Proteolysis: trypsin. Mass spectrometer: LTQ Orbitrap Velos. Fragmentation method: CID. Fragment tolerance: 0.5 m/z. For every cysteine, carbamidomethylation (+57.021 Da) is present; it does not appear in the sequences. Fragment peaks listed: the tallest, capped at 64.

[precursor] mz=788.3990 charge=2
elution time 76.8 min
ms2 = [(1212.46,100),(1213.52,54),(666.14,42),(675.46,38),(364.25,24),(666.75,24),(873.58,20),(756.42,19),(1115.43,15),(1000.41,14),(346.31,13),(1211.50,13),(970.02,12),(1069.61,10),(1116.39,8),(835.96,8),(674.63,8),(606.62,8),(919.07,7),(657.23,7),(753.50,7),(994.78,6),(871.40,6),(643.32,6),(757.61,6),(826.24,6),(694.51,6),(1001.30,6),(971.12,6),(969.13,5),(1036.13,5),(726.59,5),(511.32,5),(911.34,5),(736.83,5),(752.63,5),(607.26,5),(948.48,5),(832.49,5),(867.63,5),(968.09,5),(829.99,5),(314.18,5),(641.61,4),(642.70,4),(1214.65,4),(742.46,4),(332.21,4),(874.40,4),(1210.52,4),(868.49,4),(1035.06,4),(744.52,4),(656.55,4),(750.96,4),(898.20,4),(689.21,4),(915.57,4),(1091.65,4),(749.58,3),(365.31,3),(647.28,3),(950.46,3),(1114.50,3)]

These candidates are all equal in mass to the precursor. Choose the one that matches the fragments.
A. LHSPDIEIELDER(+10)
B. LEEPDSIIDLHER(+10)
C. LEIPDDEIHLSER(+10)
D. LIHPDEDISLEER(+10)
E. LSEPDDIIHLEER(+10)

Final answer: D, LIHPDEDISLEER(+10).

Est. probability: 99%
Interpreted peaks:
314.18 y2
346.31 b3-H2O
364.25 b3
365.31 b3 M+1
643.32 y5
666.75 y11-H2O++ or y11-NH3++
675.46 y11++
756.42 y6
757.61 y6 M+1
871.40 y7
1000.41 y8
1001.30 y8 M+1
1115.43 y9
1116.39 y9 M+1
1212.46 y10
1213.52 y10 M+1